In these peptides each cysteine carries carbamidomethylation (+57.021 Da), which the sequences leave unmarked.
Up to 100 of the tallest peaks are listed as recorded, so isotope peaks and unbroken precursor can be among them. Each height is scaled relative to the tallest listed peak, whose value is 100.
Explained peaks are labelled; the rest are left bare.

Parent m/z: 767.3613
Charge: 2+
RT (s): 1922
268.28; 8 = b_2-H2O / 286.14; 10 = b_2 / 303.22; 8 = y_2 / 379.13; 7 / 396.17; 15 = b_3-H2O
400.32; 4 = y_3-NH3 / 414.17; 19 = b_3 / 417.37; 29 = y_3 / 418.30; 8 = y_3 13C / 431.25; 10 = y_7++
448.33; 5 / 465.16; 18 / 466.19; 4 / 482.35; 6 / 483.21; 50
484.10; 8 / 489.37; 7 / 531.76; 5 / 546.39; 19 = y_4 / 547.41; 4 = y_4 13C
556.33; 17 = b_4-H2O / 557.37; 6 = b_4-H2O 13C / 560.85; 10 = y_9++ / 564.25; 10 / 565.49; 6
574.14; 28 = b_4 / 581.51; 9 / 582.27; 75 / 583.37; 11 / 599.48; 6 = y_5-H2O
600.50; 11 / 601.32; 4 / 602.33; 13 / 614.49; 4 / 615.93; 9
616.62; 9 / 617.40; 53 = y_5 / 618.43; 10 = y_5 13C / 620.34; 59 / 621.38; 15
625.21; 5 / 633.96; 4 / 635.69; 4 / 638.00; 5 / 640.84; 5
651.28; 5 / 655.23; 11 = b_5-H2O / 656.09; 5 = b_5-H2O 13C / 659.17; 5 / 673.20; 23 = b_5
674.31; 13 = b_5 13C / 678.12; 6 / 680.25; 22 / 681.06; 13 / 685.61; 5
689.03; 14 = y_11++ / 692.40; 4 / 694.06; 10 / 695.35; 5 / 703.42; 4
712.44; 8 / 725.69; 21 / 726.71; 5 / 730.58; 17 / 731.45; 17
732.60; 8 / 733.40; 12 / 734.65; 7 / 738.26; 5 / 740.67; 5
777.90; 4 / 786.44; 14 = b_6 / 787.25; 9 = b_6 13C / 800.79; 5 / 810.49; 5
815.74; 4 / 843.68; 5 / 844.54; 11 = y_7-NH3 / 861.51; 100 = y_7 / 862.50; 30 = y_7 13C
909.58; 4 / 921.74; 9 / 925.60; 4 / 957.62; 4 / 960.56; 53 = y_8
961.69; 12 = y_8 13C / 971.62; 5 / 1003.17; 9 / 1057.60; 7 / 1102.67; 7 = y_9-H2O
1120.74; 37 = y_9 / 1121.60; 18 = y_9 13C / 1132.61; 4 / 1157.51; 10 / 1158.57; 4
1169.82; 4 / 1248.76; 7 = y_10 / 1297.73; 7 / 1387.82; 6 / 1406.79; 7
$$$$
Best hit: (+27.99)-EQQCVIMAENRK
How sure: fairly confident, 85%
Molecular formula: C61H104N20O22S2
Error: +0.3 ppm
Order not shown by the fragments: R11-K12

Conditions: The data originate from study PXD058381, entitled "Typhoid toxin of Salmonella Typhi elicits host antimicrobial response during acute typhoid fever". The sample was obtained from Homo sapiens. Plasma immunodepleted of 14 abundant proteins (MARS-14), acetone precipitated, S-Trap trypsin digestion; nanoLC (125 min gradient, C18) on Orbitrap Elite, label-free quantification with MaxQuant. Recorded for this sample: material: blood plasma, immunodepleted of 14 abundant proteins. The peptides come from proteins digested with trypsin. The fragmentation method was CID, and the measurements were made on LTQ Orbitrap Elite. Fragments were measured at unit resolution, so match them within 0.5 m/z.